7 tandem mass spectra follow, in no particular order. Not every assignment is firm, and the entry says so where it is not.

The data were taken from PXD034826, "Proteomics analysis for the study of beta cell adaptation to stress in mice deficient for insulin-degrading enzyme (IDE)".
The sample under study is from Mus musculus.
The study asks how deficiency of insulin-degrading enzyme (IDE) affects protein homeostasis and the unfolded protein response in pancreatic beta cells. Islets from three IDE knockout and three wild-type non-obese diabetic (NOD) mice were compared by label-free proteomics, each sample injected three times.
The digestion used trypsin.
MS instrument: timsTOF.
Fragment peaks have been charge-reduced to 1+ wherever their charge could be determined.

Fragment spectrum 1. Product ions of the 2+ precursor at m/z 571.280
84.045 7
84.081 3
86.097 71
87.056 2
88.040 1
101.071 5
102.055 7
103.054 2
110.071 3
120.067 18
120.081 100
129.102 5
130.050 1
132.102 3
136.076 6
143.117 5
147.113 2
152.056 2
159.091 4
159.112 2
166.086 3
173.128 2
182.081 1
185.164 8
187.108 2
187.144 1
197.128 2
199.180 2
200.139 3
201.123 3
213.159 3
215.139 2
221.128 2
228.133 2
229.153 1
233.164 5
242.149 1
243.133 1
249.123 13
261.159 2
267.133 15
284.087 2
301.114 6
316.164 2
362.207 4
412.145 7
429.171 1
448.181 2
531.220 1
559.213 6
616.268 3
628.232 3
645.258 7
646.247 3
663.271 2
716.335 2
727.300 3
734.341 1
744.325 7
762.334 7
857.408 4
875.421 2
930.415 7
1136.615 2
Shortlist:
* QDGQFSVLFT, probability 0.99
Modifications: none
Calculated mass: 1140.5451 Da
Protein match: Alpha-2-HS-glycoprotein (AHSG, P12763)
Termini: one end was not made by the enzyme
Peak annotations: 84.045: imm Q-NH3, 86.097: imm L/I, 88.040: imm D, 101.071: a1, 102.055: y1-H2O, 120.067: y1, 120.081: imm F, 159.112: int SV-CO, 185.164: int VL-CO, 187.108: int SV, 213.159: int VL, 233.164: int LF-CO, 249.123: y2-H2O, 261.159: int LF, 267.133: y2, 284.087: b3-NH3, 301.114: b3, 362.207: y3-H2O, 412.145: b4-NH3, 429.171: b4, 448.181: int DGQF, 559.213: b5-NH3, 645.258: b6-H2O, 646.247: b6-NH3, 663.271: b6, 734.341: a7, 744.325: b7-H2O, 762.334: b7, 857.408: b8-H2O, 875.421: b8

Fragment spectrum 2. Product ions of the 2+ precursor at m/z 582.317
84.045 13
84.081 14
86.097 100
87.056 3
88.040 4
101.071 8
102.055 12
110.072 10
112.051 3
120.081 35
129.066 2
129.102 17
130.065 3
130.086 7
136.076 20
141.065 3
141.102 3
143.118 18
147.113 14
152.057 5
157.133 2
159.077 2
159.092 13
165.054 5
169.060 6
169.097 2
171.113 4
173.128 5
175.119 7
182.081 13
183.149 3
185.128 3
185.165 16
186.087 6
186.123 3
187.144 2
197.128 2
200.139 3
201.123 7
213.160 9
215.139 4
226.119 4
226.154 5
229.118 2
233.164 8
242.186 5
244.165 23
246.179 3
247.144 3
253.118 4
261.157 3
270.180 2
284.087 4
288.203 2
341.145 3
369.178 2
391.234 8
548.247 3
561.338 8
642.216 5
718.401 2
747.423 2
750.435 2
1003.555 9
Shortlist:
* GKYPNRGFPK, probability 0.20
* [+57.0215]-QGFLKSRDR, probability 0.05
* other, probability 0.75
Peak annotations for the first candidate: 84.081: imm K-NH3, 87.056: imm N, 120.081: imm F, 129.102: y1-H2O, 130.086: y1-NH3, 136.076: imm Y, 147.113: y1, 169.097: b2-NH3, 186.123: b2, 226.154: y2-H2O, 244.165: y2, 391.234: y3, 718.401: y6

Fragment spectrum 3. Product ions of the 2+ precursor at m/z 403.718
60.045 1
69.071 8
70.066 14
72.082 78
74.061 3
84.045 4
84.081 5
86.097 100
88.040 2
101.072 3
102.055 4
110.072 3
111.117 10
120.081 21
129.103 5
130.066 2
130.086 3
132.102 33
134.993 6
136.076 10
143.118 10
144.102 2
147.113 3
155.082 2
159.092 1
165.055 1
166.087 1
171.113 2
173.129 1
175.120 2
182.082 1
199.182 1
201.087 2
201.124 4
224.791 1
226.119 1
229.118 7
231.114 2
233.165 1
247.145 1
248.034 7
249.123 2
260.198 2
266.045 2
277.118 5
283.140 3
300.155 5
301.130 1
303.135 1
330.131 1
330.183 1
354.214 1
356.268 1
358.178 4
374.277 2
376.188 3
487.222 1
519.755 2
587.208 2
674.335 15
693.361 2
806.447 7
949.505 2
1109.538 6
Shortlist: unassigned

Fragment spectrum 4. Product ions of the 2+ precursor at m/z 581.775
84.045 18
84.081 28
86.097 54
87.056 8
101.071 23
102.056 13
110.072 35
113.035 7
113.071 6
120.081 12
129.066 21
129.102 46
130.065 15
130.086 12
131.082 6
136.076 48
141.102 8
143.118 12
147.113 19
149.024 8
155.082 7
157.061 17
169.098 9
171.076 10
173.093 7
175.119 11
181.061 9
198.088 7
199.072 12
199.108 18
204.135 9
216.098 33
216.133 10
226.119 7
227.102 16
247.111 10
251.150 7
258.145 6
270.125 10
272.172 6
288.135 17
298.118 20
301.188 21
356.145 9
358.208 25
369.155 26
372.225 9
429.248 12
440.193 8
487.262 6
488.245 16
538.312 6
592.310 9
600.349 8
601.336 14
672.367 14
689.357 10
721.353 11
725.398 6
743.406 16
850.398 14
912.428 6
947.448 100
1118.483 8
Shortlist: unknown

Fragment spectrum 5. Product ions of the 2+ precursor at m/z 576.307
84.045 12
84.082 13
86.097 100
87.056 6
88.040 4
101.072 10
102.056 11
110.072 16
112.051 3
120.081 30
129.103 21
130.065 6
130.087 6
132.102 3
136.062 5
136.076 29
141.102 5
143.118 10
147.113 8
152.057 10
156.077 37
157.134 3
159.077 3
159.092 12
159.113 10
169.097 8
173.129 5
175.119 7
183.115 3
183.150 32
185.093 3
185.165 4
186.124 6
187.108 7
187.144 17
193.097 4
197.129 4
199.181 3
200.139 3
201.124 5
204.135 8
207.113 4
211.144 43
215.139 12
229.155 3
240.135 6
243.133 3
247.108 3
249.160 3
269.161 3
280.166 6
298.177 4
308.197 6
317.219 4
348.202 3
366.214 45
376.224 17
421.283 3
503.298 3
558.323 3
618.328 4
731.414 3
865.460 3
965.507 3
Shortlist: none found

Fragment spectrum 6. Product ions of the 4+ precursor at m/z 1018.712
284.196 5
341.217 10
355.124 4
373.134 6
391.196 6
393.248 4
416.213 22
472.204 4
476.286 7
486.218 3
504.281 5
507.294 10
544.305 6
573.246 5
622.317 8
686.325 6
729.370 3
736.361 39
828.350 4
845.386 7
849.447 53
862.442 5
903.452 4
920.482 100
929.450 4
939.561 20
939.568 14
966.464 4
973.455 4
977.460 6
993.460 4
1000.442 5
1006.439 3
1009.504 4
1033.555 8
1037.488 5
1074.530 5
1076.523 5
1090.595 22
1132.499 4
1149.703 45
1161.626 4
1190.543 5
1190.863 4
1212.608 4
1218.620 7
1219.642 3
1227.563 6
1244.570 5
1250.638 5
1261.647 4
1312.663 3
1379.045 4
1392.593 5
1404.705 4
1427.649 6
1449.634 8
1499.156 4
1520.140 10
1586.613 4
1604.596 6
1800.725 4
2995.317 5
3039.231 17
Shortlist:
* GILGYTEDQVVSC[+57.0215]DFNSNSHSSTFDAGAGIALNDNFVK + a sodium ion in place of a proton (+21.982 Da) (site open), probability 0.40
* other, probability 0.60
Peak annotations: 284.196: b3, 341.217: b4, 355.124: int EDQ-H2O, 373.134: int EDQ, 393.248: y3, 472.204: int EDQV, 476.286: a5, 504.281: b5, 507.294: y4, 622.317: y5, 736.361: y6, 849.447: y7, 903.452: y8-NH3, 920.482: y8, 977.460: b9, 993.460: y19^2+, 1033.555: y9, 1076.523: b10, 1090.595: y10, 1161.626: y11, 1520.140: b29^2+, 3039.231: b29

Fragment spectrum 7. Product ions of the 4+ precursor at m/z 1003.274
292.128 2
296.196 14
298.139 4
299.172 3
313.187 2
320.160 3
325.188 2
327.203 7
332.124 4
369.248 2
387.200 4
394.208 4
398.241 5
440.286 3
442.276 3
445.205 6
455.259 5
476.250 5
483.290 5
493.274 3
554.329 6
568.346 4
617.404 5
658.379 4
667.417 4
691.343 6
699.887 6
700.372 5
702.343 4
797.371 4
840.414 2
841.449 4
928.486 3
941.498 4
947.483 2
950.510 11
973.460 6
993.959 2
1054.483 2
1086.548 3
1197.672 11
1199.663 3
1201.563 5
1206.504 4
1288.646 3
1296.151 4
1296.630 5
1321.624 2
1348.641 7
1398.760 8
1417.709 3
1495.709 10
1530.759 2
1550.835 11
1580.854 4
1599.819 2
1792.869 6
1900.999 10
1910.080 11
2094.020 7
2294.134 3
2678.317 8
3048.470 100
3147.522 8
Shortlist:
* AIAIAAGVPVVPGTDSPISSLHEAH[+57.0215]EFSNTYGFPIIFK, probability 0.10
* AIAIAAGVPVVPGTDSPISSLH[+57.0215]EAHEFSNTYGFPIIFK, probability 0.10
* AIAIAAGVPVVPGTDSPISSLHEAHE[+57.0215]FSNTYGFPIIFK, probability 0.05
* AIAIAAGVPVVPGTDSPISSLHE[+57.0215]AHEFSNTYGFPIIFK, probability 0.05
* other, probability 0.70
Positional isomers that this scan does not fully resolve.
Peak annotations for the first candidate: 296.196: int VPV, 299.172: int AAGV, 313.187: int IAAG, 325.188: int AGVP, 327.203: int AIAA, 369.248: b4, 440.286: b5, 568.346: b7, 617.404: y5, 667.417: b8, 1199.663: y10, 1288.646: b37^3+, 1296.151: y22^2+, 2094.020: y17, 2294.134: y19, 2678.317: y23, 3048.470: y27, 3147.522: y28